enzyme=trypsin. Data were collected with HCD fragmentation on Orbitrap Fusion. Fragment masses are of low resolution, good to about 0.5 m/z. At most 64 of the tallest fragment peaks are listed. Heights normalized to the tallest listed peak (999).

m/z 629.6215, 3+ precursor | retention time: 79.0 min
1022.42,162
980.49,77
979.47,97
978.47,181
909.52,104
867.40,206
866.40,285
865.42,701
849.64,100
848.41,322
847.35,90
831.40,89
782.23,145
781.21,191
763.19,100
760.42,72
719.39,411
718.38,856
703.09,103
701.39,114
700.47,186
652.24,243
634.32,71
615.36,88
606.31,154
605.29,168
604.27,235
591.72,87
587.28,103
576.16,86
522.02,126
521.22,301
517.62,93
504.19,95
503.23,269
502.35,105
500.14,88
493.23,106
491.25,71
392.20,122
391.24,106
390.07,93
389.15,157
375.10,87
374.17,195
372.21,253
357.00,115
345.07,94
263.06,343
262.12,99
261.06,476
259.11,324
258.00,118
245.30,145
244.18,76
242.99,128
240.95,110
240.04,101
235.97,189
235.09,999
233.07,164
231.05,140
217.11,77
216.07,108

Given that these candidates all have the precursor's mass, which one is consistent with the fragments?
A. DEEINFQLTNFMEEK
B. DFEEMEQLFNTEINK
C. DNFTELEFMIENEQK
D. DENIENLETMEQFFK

B. Number of matched b and y ions: 3 for A, 14 for B, 2 for C and 2 for D.

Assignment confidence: almost certain
Fragment matches:
235.09,a(2)
261.06,y(2)
263.06,b(2)
374.17,y(3)
392.20,b(3)
503.23,y(4)
504.19,y(4)+i
521.22,b(4)
522.02,b(4)+i
576.16,b(9)-H2O^2
587.28,y(5)-NH3
604.27,y(5)
652.24,b(5)
718.38,y(6)
719.39,y(6)+i
763.19,b(6)-H2O
781.21,b(6)
848.41,y(7)-NH3
865.42,y(7)
866.40,y(7)+i
978.47,y(8)
979.47,y(8)+i
1022.42,b(8)